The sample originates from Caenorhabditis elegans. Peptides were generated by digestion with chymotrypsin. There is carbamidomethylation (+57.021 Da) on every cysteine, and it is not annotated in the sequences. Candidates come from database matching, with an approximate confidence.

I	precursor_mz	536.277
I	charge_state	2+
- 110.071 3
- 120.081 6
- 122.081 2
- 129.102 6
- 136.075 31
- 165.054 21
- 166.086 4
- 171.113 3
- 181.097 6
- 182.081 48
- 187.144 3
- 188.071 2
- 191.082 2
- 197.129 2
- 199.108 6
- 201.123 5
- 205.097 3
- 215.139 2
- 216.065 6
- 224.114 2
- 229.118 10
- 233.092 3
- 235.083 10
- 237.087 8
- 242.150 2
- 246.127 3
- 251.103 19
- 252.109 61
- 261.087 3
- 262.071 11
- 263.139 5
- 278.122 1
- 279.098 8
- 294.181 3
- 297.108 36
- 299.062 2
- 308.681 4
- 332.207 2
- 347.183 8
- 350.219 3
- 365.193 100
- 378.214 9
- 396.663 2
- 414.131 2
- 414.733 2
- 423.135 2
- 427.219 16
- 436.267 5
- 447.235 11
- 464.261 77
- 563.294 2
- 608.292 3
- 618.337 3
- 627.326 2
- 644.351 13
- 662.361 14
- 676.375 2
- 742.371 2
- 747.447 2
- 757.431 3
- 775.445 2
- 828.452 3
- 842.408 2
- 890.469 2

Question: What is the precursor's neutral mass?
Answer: (m/z − 1.00728) × 2 = 1070.539 Da.

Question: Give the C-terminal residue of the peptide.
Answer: Tyrosine (Y)

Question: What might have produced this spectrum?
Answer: NHLVPTIDY (very strong)

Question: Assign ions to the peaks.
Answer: 110.071 imm(H); 136.075 imm(Y); 171.113 int PT-CO; 181.097 int PT-H2O; 182.081 y1; 187.144 int TI-CO; 197.129 int VP; 199.108 int PT; 201.123 int ID-CO; 215.139 int TI; 224.114 a2; 229.118 int ID; 235.083 b2-NH3; 252.109 b2; 279.098 y2-H2O; 297.108 y2; 347.183 b3-H2O; 350.219 int HLV; 365.193 b3; 427.219 int PTID; 436.267 a4; 447.235 b4-NH3; 464.261 b4; 608.292 y5; 644.351 b6-H2O; 662.361 b6; 747.447 a7; 757.431 b7-H2O; 775.445 b7; 890.469 b8

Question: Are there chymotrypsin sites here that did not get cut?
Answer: It contains 1, located after L3.

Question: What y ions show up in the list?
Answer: y1, y2 and y5.

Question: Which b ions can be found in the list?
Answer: b2, b3, b4, b6, b7 and b8.